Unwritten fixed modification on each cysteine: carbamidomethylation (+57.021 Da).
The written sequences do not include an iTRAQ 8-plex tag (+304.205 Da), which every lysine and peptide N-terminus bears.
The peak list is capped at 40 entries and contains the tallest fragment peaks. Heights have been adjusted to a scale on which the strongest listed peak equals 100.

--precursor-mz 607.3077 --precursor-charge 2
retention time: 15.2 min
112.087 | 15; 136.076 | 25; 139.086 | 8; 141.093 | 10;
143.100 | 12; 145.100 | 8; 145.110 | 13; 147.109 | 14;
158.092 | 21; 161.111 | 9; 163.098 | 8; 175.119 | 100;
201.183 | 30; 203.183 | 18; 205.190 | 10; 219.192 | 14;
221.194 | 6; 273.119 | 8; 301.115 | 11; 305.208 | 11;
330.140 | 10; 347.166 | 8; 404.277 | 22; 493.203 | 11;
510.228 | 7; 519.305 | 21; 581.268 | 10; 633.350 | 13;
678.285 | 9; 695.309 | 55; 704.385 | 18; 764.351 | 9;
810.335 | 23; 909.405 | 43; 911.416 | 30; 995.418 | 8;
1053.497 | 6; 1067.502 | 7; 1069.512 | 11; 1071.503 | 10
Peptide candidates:
1. VDNAYGDR (99%)
Monoisotopic mass: 1212.6042 Da; Intensity explained: 57%; Cleavages seen: 6 of 7; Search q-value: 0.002; Stretches of unproven order: G6-D7
What each peak is:
y1 +R 175.119
y3 +GD 347.166
y4 +Y 510.228
y5 +A 581.268
y6 +N 695.309
y7 +D 810.335
b1 +V 404.277
b2 +D 519.305
b3 +N 633.350
b4 +A 704.385
y1-NH3 158.092
y2-NH3 273.119
y3-NH3 330.140
y4-NH3 493.203
y6-NH3 678.285
int. DNA 301.115
immonium R-NH3 112.087
immonium Y 136.076

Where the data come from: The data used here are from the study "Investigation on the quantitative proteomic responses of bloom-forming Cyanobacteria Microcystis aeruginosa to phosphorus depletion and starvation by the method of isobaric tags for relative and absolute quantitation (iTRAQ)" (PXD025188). The sample originates from Microcystis aeruginosa. Recorded for this sample: strain: FACHB-905; material: cells; medium: BG-11 with varied phosphorus; time: 7 days; mixed conditions: phosphorus 5.4 mg/L (2 replicates), 0.054 mg/L (3 replicates), 0 mg/L (3 replicates); fraction: SCX fraction 7. Protein digestion was performed with trypsin. Acquired on Q Exactive HF with HCD.